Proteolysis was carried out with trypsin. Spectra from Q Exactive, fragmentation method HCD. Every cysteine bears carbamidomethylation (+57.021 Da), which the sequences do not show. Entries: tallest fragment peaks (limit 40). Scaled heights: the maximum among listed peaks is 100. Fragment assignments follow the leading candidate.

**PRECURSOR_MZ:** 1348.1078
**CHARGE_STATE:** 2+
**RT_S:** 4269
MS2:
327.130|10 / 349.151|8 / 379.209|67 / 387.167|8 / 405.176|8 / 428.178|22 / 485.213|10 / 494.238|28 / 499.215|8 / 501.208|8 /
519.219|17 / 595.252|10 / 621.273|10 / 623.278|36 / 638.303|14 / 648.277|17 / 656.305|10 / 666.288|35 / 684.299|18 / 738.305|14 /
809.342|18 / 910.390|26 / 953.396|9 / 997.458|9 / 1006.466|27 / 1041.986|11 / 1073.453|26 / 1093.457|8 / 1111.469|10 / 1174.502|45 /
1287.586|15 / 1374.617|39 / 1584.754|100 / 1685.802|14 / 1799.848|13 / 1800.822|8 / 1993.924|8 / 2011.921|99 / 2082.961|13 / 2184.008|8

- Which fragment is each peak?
    379.21 y3 +GFR
  494.24 y4 +N(deam)
  623.28 y5 +E
  738.31 y6 +D
  809.34 y7 +A
  910.39 y8 +T
  1073.45 y9 +Y
  1174.50 y10 +T
  1287.59 y11 +L
  1374.62 y12 +S
  1584.75 y14 +PI
  1685.80 y15 +T
  1799.85 y16 +N
  2011.92 y18 +PD
  1006.47 y18++
  2082.96 y19 +A
  1041.99 y19++
  2184.01 y20 +T
  349.15 b4
  684.30 b7 +YTA
  1111.47 b11
  1993.92 y18-H2O
  997.46 y18-H2O++
  595.25 b6-H2O
  666.29 b7-H2O
  1093.46 b11-H2O
  656.31 a7
  327.13 int PDN
  428.18 int PDNT

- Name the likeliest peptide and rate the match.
  1. GGFSYTAPDNTPISLTYTADEN(deam)GFR (high, 99%)

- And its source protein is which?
  Uncharacterized protein (PSYICH_LOCUS6057, A0A9P0CRV6), residues 77 to 101.

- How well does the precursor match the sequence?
  With a calculated m/z of 1348.1116, the error comes to -2.8 ppm.

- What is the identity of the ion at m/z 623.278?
  Peak m/z 623.278 -> y5: the last 5 residues (ENGFR), charge 1+.

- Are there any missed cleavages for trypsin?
  The peptide contains none.